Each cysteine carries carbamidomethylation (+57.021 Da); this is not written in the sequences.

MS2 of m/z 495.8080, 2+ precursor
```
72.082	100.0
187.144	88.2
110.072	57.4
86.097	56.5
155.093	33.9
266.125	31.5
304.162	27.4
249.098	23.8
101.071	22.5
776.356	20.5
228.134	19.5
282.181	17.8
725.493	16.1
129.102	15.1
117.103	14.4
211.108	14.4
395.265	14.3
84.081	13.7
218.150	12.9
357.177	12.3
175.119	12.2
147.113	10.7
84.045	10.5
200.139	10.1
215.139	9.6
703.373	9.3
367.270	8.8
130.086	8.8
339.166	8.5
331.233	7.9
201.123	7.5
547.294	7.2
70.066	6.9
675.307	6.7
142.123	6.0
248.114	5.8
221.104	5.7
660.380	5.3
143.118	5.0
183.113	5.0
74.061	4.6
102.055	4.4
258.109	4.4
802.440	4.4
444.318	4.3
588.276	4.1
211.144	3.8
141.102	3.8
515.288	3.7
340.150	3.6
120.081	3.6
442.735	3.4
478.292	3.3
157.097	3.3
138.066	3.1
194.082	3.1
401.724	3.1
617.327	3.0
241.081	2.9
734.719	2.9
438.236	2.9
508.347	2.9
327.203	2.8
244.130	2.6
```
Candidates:
1. HQPLAIIAK, probability 99%
Monoisotopic mass: 989.6022 Da | Matched intensity: 43% | Precursor neutral mass: 989.601 Da
Fragment annotation: 110.072 = imm(H), 86.097 = imm(L/I), 266.125 = b2, 249.098 = b2-17, 101.071 = imm(Q), 282.181 = int. PLA, 725.493 = y7, 129.102 = y1-18, 395.265 = int. PLAI, 84.081 = imm(K-17), 218.150 = y2, 147.113 = y1, 84.045 = imm(Q-17), 200.139 = y2-18, 130.086 = y1-17, 331.233 = y3, 201.123 = y2-17, 547.294 = b5, 70.066 = imm(P), 248.114 = b2-18, 660.380 = b6, 444.318 = y4, 508.347 = int. PLAII

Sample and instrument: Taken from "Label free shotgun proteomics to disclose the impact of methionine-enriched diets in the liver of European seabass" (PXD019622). Organism(s): Dicentrarchus labrax. Recorded for this sample: material: liver; time: 85 days of feeding. The protein sample was treated with trypsin for digestion. Instrument used: Q Exactive.